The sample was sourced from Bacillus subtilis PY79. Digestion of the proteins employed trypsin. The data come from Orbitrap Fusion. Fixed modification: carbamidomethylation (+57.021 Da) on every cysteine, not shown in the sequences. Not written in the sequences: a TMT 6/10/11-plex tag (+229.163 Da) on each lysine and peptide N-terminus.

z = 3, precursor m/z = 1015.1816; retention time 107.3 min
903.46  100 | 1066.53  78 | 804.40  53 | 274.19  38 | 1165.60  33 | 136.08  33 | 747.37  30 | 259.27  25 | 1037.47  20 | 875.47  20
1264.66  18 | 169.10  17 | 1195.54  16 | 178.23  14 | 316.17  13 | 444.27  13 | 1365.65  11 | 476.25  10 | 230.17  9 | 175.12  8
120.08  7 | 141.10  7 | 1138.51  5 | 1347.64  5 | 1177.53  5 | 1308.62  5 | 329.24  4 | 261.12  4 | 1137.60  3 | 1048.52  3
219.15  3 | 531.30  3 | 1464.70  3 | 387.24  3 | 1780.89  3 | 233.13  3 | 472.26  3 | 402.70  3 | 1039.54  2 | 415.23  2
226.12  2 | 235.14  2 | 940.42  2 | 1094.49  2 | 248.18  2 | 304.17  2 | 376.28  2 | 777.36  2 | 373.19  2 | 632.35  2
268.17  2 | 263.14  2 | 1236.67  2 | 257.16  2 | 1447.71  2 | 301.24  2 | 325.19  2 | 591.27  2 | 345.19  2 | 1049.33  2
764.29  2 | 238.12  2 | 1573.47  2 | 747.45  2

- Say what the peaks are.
  * 175.12 = y1+ +R
* 274.19 = y2+ +V
* 476.25 = y4+ +SD
* 591.27 = y5+ +D
* 777.36 = y6+ +W
* 940.42 = y7+ +Y
* 1037.47 = y8+ +P
* 1138.51 = y9+ +T
* 1195.54 = y10+ +G
* 1308.62 = y11+ +L
* 1365.65 = y12+ +G
* 1464.70 = y13+ +V
* 329.24 = b1+ +V
* 444.27 = b2+ +D
* 531.30 = b3+ +S
* 632.35 = b4+ +T
* 747.37 = b5+ +D
* 804.40 = b6+ +G
* 903.46 = b7+ +V
* 1066.53 = b8+ +Y
* 1165.60 = b9+ +V
* 1264.66 = b10+ +V
* 257.16 = y2-NH3+
* 1177.53 = y10-H2O+
* 1347.64 = y12-H2O+
* 1048.52 = b8-H2O+
* 301.24 = a1+
* 875.47 = a7+
* 1137.60 = a9+
* 1236.67 = a10+
* 141.10 = internal PA-CO
* 169.10 = internal PA
* 233.13 = internal PY-CO
* 235.14 = internal VY-CO
* 261.12 = internal PY
* 263.14 = internal VY
* 268.17 = internal VPA
* 304.17 = internal FVG
* 316.17 = internal PAF
* 415.23 = internal VPAF
* 472.26 = internal PAFVG
* 764.29 = internal PYWDSD
* 120.08 = imm F
* 136.08 = imm Y
* 230.17 = whole tag

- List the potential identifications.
  VDSTDGVYVVPAFVGLGTPYWDSDVR
Conf.: 99%

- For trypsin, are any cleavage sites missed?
  No missed cleavages.

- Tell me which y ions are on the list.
  y1, y2, y4, y5, y6, y7, y8, y9, y10, y11, y12 and y13.

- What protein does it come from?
  Glycerol kinase (glpK, P18157), residues 335 to 360.

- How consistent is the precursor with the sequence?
  The error is +1.7 ppm, given a calculated m/z of 1015.1799.